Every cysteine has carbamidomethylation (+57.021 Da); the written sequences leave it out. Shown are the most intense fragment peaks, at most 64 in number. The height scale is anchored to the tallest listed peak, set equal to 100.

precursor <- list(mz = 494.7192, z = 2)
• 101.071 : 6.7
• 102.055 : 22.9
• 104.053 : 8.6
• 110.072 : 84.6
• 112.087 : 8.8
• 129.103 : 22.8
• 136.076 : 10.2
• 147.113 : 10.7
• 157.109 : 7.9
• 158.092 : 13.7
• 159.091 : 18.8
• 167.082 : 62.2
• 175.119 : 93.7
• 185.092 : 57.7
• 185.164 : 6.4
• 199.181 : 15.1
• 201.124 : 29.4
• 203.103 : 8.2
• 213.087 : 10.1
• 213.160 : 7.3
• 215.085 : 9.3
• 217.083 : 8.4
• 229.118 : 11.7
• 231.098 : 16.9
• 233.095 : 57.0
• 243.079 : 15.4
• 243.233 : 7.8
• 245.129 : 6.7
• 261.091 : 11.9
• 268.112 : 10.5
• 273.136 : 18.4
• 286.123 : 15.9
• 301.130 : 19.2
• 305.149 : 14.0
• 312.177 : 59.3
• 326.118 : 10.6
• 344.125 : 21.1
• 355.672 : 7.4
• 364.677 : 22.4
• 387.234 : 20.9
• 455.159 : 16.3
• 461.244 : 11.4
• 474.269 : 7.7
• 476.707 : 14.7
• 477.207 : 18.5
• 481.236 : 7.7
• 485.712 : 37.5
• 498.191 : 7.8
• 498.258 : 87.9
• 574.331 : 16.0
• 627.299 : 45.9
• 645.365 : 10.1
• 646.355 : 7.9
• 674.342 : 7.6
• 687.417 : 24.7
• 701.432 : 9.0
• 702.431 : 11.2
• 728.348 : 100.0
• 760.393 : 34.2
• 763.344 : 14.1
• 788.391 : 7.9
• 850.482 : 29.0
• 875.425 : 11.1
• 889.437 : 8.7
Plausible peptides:
1. EMTEWHR	confident, 99%
Modifications: none
Calculated monoisotopic mass: 987.4233 Da
Mass error: +0.6 ppm
Intensity explained: 55%
Bonds covered: 5 of 6
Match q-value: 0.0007
From protein: Single-stranded DNA-binding protein (ssb, A0AAW9D6X2)
Location: 49-55
Species: Burkholderia thailandensis
Fragment matches: 175.119: y1; 312.177: y2; 498.258: y3; 627.299: y4; 728.348: y5; 364.677: y5++; 261.091: b2; 157.109: y1-H2O; 158.092: y1-NH3; 481.236: y3-NH3; 305.149: y4-H2O++; 355.672: y5-H2O++; 243.079: b2-H2O; 344.125: b3-H2O; 102.055: a1; 233.095: a2; 485.712: precursor-H2O++; 203.103: TE-CO internal; 213.087: TE-H2O internal; 231.098: TE internal; 104.053: imm(M); 110.072: imm(H); 112.087: imm(R-NH3); 159.091: imm(W)

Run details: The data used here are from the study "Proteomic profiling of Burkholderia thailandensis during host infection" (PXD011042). The study covers Homo sapiens and Burkholderia thailandensis. The digest was prepared with trypsin. The instrument in this experiment was Q Exactive.